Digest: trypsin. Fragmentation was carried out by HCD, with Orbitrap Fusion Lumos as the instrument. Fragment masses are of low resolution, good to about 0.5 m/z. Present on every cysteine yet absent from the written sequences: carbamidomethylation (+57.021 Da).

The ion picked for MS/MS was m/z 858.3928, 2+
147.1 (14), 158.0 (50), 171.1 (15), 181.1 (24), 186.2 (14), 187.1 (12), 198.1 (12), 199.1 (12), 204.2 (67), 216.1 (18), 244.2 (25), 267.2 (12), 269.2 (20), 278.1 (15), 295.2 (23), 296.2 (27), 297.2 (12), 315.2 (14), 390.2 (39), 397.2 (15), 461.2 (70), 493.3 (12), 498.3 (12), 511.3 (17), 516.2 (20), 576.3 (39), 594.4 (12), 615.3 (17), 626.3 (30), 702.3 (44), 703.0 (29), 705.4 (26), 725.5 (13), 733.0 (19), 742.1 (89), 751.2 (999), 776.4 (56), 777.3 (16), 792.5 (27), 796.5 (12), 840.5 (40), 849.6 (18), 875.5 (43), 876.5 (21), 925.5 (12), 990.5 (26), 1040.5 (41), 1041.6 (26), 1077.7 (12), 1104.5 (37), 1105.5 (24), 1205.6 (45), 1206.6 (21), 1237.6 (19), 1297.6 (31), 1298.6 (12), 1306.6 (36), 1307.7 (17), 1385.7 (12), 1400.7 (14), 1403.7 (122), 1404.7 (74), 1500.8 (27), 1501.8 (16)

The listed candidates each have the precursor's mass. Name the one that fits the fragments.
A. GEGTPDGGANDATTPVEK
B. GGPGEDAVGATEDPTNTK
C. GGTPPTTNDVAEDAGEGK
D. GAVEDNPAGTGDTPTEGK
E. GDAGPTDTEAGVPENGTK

C, sequence GGTPPTTNDVAEDAGEGK. Count the b and y ions that match: 4 for A, 3 for B, 18 for C, 2 for D and 3 for E.

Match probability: 99%
Fragment assignments:
147.1: y1
204.2: y2
295.2: b4-H2O
296.2: b4-NH3
390.2: y4
461.2: y5
576.3: y6
702.3: y14^2
705.4: y7
742.1: y15-H2O^2
751.2: y15^2
776.4: y8
777.3: y8 isotope
792.5: y16-H2O^2
875.5: y9
876.5: y9 isotope
990.5: y10
1104.5: y11
1105.5: y11 isotope
1205.6: y12
1206.6: y12 isotope
1237.6: b13-H2O
1306.6: y13
1307.7: y13 isotope
1403.7: y14
1404.7: y14 isotope
1500.8: y15
1501.8: y15 isotope